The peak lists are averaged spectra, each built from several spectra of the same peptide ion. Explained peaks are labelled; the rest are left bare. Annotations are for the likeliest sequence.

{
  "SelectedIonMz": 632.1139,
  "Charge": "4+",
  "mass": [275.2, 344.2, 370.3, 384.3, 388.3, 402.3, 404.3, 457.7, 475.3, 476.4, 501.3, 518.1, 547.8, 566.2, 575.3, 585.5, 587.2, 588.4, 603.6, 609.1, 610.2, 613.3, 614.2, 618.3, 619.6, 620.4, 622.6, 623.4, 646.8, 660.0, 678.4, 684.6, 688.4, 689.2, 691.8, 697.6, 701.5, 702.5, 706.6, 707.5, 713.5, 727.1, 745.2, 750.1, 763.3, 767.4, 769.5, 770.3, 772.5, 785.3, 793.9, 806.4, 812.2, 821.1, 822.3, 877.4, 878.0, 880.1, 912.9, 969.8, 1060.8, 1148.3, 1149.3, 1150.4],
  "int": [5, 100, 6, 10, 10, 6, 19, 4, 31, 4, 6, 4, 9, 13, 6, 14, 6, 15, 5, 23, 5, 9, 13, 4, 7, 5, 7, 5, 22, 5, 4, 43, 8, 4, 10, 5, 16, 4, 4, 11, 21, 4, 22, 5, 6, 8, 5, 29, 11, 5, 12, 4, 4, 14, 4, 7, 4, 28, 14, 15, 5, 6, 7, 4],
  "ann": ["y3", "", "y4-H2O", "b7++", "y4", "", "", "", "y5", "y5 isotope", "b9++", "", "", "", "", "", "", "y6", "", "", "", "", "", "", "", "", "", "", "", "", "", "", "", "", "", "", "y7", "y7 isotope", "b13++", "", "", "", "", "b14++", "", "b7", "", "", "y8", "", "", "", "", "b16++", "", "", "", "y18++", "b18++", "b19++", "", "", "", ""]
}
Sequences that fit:
1. NPDKNVVFSPLSISAALAILSLGAK | near certain, 99%
Elemental formula: C115H193N29O34
Matched intensity: 28%
Organism: Rattus norvegicus
Order not shown by the fragments: N1-V7, F8-S9, P10-I13, G23-K25

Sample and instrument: Taxon: Rattus norvegicus. Peptides were fragmented with CID. Fragment masses are of low resolution, good to about 0.5 m/z.